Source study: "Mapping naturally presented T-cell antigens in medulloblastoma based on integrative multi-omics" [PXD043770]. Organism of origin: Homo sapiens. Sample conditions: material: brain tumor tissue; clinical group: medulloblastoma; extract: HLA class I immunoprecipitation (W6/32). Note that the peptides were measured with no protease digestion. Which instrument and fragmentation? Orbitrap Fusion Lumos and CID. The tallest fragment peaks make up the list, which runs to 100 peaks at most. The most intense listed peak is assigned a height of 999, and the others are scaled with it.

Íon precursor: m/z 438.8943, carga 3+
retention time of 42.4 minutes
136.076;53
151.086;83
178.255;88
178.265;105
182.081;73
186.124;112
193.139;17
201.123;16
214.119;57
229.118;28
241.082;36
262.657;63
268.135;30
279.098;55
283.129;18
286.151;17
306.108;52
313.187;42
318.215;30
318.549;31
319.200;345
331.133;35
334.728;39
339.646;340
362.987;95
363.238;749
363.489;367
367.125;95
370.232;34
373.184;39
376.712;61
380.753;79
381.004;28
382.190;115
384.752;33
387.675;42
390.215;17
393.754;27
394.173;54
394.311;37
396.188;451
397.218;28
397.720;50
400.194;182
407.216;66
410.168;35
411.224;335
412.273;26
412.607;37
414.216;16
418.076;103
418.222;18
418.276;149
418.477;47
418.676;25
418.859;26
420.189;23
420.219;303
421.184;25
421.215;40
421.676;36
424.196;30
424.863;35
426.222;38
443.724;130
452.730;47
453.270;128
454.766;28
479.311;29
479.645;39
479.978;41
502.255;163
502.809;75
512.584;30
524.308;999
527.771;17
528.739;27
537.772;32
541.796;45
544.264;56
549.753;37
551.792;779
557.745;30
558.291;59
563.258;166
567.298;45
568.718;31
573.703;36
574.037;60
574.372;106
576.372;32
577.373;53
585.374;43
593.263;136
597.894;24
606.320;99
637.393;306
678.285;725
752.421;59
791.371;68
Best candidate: RENYDIIKTY, probability 0.99
Modified residues: none
Calculated monoisotopic mass: 1313.6616 Da
Precursor mass error: -0.4 ppm
Backbone bonds with an ion: 8 of 9
Protein match: Protein fem-1 homolog B (FEM1B, Q9UK73)
Residues the ladder does not order: R1-E2
Annotated peaks:
182.081  y1
283.129  y2
411.224  y3
524.308  y4
262.657  y4++
637.393  y5
319.200  y5++
752.421  y6
376.712  y6++
286.151  b2
400.194  b3
563.258  b4
678.285  b5
339.646  b5++
791.371  b6
396.188  b6++
452.730  b7++
567.298  b9++
331.133  b5-NH3++
387.675  b6-NH3++
443.724  b7-H2O++
558.291  b9-H2O++
201.123  int DI-CO
229.118  int DI
279.098  int YD
136.076  immonium Y